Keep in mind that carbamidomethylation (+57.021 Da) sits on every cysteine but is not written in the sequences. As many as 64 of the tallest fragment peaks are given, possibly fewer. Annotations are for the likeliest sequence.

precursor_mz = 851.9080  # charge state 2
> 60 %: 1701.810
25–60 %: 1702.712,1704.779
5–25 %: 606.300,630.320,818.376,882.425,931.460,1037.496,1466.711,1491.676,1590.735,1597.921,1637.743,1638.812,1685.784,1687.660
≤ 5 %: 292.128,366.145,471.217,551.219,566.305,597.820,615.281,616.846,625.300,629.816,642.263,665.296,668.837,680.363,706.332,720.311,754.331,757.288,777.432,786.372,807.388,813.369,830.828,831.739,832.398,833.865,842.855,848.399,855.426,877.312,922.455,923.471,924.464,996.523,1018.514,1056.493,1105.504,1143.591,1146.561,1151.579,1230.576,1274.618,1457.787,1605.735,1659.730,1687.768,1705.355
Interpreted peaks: 818.376 -> y8, 931.460 -> y9 +I, 1146.561 -> y11 +SQ, 1105.504 -> b11, 665.296 -> y13-NH3++, 754.331 -> b8-H2O
Sequence: DAGIEASQIGYVNAHGT
Posterior probability: 70%
Also possible: n/a

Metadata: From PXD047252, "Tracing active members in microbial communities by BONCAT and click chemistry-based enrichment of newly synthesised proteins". The study covers Saccharomyces cerevisiae and Escherichia coli str. K-12 substr. W3110. Conditions of this sample: extract: newly synthesised protein eluate (amino acid-blocked streptavidin beads). Proteins were proteolysed with trypsin. The mass spectrometer was Bruker Daltonics timsTOF series.